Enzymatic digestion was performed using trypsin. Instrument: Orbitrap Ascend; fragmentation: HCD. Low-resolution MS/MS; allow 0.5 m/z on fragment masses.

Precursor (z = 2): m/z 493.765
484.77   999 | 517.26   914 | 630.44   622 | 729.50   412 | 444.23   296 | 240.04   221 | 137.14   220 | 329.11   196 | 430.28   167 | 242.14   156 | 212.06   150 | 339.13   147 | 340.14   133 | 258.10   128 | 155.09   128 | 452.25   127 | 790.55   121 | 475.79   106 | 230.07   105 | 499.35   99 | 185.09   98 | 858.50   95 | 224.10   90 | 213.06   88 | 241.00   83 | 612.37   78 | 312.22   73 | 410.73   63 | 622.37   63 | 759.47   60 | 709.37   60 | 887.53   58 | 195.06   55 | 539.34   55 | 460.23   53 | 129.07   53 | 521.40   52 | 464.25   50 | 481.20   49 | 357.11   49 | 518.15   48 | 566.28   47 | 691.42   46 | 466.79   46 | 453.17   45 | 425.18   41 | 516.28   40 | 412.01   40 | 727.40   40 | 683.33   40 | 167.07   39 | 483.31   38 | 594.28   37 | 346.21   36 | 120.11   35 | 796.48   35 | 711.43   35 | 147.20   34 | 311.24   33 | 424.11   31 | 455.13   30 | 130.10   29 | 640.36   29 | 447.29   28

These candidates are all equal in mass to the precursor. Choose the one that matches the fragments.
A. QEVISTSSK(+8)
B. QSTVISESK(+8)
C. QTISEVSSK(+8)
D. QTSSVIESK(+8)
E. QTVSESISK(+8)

The answer is A. Series b and y, matched ions: 10 for A, 4 for B, 6 for C, 5 for D and 5 for E.

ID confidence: firm, 99%
Peak assignments:
  155.09 y1 +K(+8)
  242.14 y2 +S
  430.28 y4 +TS
  517.26 y5 +S
  630.44 y6 +I
  729.50 y7 +V
  858.50 y8 +E
  258.10 b2 +QE
  357.11 b3 +V
  137.14 y1-H2O
  224.10 y2-H2O
  311.24 y3-H2O
  312.22 y3-NH3
  499.35 y5-H2O
  612.37 y6-H2O
  711.43 y7-H2O
  240.04 b2-H2O
  339.13 b3-H2O
  452.25 b4-H2O
  539.34 b5-H2O
  640.36 b6-H2O
  727.40 b7-H2O
  230.07 a2
  329.11 y3 or a3
  484.77 parent-H2O^2+
  518.15 y5 isotope